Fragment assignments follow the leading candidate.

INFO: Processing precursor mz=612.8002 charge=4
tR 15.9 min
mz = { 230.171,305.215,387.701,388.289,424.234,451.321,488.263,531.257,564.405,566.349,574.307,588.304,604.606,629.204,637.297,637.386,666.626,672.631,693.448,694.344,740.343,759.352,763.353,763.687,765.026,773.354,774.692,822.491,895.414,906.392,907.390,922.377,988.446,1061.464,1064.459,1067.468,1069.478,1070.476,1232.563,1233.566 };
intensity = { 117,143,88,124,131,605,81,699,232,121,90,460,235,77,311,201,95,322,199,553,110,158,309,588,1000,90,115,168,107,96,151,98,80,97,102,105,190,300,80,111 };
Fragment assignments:
y1+: 451.321
y2+: 566.349
y3+: 637.386
y4++: 387.701
y7++: 531.257
y9++: 637.297
b4++: 424.234
b5++: 488.263
b7++: 588.304
b9++: 694.344
cleaved tag: 305.215
Assignment: [+304.2071]-QREEQAEPDGTEDADK[+304.2071] and a sodium ion in place of a proton (+21.982 Da), position not fixed by the fragments, probability 0.90
From protein: Myosin-6 (Myh6, Q02566) | Location: 369-384

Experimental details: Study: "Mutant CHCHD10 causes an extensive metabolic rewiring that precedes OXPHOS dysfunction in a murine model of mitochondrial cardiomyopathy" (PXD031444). Species of origin: Mus musculus. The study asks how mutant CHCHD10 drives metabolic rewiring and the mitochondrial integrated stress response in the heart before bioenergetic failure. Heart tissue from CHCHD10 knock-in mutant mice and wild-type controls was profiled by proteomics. Conditions of this sample: material: heart. The proteins underwent trypsin digestion. The peptide ions were fragmented by HCD; the mass spectrometer was Orbitrap Fusion Lumos.